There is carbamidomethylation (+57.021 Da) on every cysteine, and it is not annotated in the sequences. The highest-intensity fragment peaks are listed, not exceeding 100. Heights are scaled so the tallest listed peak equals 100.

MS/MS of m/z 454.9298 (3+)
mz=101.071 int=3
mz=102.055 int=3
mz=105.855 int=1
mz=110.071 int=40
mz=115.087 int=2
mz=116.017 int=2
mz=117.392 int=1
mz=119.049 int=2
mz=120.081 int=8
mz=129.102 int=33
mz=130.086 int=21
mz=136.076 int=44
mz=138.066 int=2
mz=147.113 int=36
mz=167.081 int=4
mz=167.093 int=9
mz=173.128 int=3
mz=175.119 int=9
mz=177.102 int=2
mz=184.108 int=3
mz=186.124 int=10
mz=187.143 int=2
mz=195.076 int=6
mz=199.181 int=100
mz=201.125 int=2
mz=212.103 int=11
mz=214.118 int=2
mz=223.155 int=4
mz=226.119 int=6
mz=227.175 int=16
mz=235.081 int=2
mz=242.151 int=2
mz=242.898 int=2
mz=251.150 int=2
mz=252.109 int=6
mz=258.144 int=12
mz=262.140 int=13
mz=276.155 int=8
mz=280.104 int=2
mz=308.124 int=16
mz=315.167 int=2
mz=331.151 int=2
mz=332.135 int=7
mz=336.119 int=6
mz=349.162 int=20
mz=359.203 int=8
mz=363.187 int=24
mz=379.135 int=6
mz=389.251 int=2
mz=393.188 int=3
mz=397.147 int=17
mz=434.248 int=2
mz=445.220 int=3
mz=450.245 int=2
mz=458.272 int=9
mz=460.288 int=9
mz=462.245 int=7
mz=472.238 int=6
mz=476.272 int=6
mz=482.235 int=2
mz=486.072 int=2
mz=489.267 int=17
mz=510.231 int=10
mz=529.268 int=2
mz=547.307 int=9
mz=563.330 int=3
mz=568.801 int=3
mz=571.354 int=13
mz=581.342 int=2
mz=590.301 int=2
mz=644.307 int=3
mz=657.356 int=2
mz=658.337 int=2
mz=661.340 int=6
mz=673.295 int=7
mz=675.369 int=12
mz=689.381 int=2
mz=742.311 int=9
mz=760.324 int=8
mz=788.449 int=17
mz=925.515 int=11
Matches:
  IIPNHLQAITDK	0.50
  IIPNHIQAITDK	0.50
These differ only by I and L, which have the same mass.
Neutral mass: 1361.768 Da
Fragment ions under the best match: 101.07 -> immonium Q | 110.07 -> immonium H | 129.10 -> y(1)-H2O | 130.09 -> y(1)-NH3 | 147.11 -> y(1) | 184.11 -> PN-CO internal | 199.18 -> a(2) | 212.10 -> PN internal | 223.16 -> HL-CO internal | 227.18 -> b(2) | 242.15 -> LQ internal | 251.15 -> HL internal | 252.11 -> NH internal | 262.14 -> y(2) | 349.16 -> PNH internal | 363.19 -> y(3) | 450.25 -> HLQA internal | 462.25 -> IPNH internal | 476.27 -> y(4) | 547.31 -> y(5) | 568.80 -> y(10)++ | 590.30 -> PNHLQ internal | 657.36 -> y(6)-H2O | 658.34 -> y(6)-NH3 | 661.34 -> PNHLQA internal | 675.37 -> y(6) | 788.45 -> y(7) | 925.52 -> y(8)

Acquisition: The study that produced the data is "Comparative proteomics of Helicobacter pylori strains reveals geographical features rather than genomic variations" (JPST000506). Experimental condition: organism: Helicobacter pylori. The protein sample was treated with trypsin for digestion.